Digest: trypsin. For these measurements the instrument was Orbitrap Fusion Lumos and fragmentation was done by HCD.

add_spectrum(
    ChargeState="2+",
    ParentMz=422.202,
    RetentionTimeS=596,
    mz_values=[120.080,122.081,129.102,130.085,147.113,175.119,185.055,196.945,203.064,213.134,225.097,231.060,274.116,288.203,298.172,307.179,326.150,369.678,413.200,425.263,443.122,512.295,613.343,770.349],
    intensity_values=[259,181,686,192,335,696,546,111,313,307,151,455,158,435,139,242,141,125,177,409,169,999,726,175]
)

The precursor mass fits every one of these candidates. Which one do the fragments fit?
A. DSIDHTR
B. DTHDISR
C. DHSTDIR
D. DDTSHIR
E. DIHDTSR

Answer: D, DDTSHIR.

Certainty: high, 99%
What each peak is:
y1	175.12
a2	203.06
SH internal	225.10
b2	231.06
y2	288.20
y5-H2O++	298.17
y5++	307.18
precursor-H2O++	413.20
y3	425.26
y4	512.30
y5	613.34